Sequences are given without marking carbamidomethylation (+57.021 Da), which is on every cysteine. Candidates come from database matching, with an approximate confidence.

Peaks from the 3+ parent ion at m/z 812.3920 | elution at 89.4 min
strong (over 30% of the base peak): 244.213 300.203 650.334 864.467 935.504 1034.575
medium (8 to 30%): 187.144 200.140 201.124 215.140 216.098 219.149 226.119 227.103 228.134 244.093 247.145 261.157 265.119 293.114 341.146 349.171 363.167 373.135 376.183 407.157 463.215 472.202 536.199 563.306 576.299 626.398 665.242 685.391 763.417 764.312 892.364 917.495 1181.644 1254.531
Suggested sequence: YENEEVQFSQFVATLSTLSDK
Assignment confidence: 99%
PTMs: none
Elemental formula: C108H163N25O39
Monoisotopic mass: 2434.1540 Da
Error: +0.1 ppm
Matched intensity: 76%
Bond coverage: 14 of 20
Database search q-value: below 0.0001
From protein: Calcineurin B subunit, putative (EHI_106670, C4MBI6)
Residues: 71-91
Observed mass: 2434.154 Da
Peak assignments: 349.171 -> y3 | 563.306 -> y5 | 650.334 -> y6 | 763.417 -> y7 | 864.467 -> y8 | 935.504 -> y9 | 1034.575 -> y10 | 1181.644 -> y11 | 293.114 -> b2 | 407.157 -> b3 | 536.199 -> b4 | 665.242 -> b5 | 764.312 -> b6 | 892.364 -> b7 | 1254.531 -> b10 | 917.495 -> y9-H2O | 265.119 -> a2 | 187.144 -> internal-TL-CO | 200.140 -> internal-VQ-CO | 201.124 -> internal-LS | 215.140 -> internal-TL | 216.098 -> internal-SQ | 219.149 -> internal-FV-CO | 228.134 -> internal-VQ | 244.093 -> internal-EN | 247.145 -> internal-FV | 363.167 -> internal-QFS | 373.135 -> internal-ENE | 472.202 -> internal-NEEV

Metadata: Origin (species): Entamoeba histolytica HM-1:IMSS. The sample: strain: HM-1:IMSS; material: trophozoites; genotype: empty vector (pEhEx-HA mock); treatment: DSP crosslinking; medium: BIS medium; extract: anti-HA co-immunoprecipitation eluate. The sample was digested using trypsin. Measured on Orbitrap Fusion Lumos.